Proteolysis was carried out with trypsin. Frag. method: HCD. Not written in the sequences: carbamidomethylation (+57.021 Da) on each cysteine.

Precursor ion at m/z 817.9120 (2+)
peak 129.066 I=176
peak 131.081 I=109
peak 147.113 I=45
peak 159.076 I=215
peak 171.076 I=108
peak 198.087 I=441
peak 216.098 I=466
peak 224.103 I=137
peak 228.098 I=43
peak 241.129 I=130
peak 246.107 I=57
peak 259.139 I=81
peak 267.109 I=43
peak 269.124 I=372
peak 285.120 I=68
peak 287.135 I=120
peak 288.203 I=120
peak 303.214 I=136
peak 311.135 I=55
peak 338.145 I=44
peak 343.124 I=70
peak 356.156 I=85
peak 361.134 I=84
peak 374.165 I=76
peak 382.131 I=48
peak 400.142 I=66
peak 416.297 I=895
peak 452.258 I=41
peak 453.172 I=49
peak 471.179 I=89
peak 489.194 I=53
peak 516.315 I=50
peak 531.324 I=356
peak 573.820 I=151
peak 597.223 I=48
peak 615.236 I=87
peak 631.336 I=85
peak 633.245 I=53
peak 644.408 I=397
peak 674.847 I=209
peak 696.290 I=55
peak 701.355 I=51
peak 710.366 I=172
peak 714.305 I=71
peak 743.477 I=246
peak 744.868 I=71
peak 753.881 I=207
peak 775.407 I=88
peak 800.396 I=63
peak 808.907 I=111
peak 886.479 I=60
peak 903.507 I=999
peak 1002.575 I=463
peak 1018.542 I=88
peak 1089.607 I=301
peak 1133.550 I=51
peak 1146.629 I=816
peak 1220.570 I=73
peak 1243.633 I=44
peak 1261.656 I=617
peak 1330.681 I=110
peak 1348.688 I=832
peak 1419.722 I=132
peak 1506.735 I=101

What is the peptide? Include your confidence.
1. GASASDGSVCVLDLRK, firm

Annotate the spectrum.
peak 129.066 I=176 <b(2)+>
peak 131.081 I=109 <internal AS-CO>
peak 147.113 I=45 <y(1)+>
peak 159.076 I=215 <internal AS>
peak 171.076 I=108 <?>
peak 198.087 I=441 <b(3)-H2O+>
peak 216.098 I=466 <b(3)+>
peak 224.103 I=137 <?>
peak 228.098 I=43 <internal SAS-H2O>
peak 241.129 I=130 <?>
peak 246.107 I=57 <internal SAS>
peak 259.139 I=81 <a(4)+>
peak 267.109 I=43 <?>
peak 269.124 I=372 <b(4)-H2O+>
peak 285.120 I=68 <?>
peak 287.135 I=120 <b(4)+>
peak 288.203 I=120 <?>
peak 303.214 I=136 <y(2)+>
peak 311.135 I=55 <?>
peak 338.145 I=44 <?>
peak 343.124 I=70 <?>
peak 356.156 I=85 <b(5)-H2O+>
peak 361.134 I=84 <internal SASD>
peak 374.165 I=76 <b(5)+>
peak 382.131 I=48 <?>
peak 400.142 I=66 <?>
peak 416.297 I=895 <y(3)+>
peak 452.258 I=41 <?>
peak 453.172 I=49 <?>
peak 471.179 I=89 <b(6)-H2O+>
peak 489.194 I=53 <b(6)+>
peak 516.315 I=50 <?>
peak 531.324 I=356 <y(4)+>
peak 573.820 I=151 <y(10)++>
peak 597.223 I=48 <?>
peak 615.236 I=87 <b(8)-H2O+>
peak 631.336 I=85 <y(11)++>
peak 633.245 I=53 <b(8)+>
peak 644.408 I=397 <y(5)+>
peak 674.847 I=209 <y(12)++>
peak 696.290 I=55 <?>
peak 701.355 I=51 <y(13)-H2O++>
peak 710.366 I=172 <y(13)++>
peak 714.305 I=71 <b(9)-H2O+>
peak 743.477 I=246 <y(6)+>
peak 744.868 I=71 <?>
peak 753.881 I=207 <y(14)++>
peak 775.407 I=88 <?>
peak 800.396 I=63 <?>
peak 808.907 I=111 <prec-H2O++>
peak 886.479 I=60 <y(7)-NH3+>
peak 903.507 I=999 <y(7)+>
peak 1002.575 I=463 <y(8)+>
peak 1018.542 I=88 <?>
peak 1089.607 I=301 <y(9)+>
peak 1133.550 I=51 <?>
peak 1146.629 I=816 <y(10)+>
peak 1220.570 I=73 <?>
peak 1243.633 I=44 <?>
peak 1261.656 I=617 <y(11)+>
peak 1330.681 I=110 <y(12)-H2O+>
peak 1348.688 I=832 <y(12)+>
peak 1419.722 I=132 <y(13)+>
peak 1506.735 I=101 <?>